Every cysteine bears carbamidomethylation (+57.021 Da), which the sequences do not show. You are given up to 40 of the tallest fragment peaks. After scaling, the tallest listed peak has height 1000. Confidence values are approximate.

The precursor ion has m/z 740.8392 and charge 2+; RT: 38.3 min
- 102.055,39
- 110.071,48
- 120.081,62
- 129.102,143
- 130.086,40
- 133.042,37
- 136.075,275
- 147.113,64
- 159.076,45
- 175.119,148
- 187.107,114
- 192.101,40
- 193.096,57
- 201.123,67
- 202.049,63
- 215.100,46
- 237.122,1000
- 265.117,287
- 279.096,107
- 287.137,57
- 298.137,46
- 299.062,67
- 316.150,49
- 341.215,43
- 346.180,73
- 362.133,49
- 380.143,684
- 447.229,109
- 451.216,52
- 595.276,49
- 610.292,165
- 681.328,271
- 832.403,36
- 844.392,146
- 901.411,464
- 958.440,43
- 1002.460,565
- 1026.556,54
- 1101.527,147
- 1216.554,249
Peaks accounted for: 175.12 = y_1 +R, 346.18 = y_4 +GGG, 447.23 = y_5 +T, 610.29 = y_6 +Y, 681.33 = y_7 +A, 844.39 = y_8 +Y, 901.41 = y_9 +G, 1002.46 = y_10 +T, 1101.53 = y_11 +V, 1216.55 = y_12 +D, 265.12 = b_2 +TY, 380.14 = b_3 +D, 362.13 = b_3-H2O, 237.12 = a_2, 159.08 = int TG, 187.11 = int DV-CO, 201.12 = int VT, 215.10 = int DV, 279.10 = int YD, 298.14 = int DVT-H2O, 316.15 = int DVT, 136.08 = Imm-Y
Sequences that fit: {"TYDVTGYAYTGGGR": "99%"}
Mods: none; Cleavages seen: 10 of 13; From protein: Nitrate reductase (Q5EZ46); Location: 371-384; Observed mass: 1479.664 Da; Order not shown by the fragments: T1-Y2

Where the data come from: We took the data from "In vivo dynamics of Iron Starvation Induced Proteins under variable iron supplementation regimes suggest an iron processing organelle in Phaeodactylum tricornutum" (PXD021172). In terms of species, the sample is from Phaeodactylum tricornutum. The sample: material: cells. The proteins were cleaved with trypsin. Source instrument: Q Exactive Plus.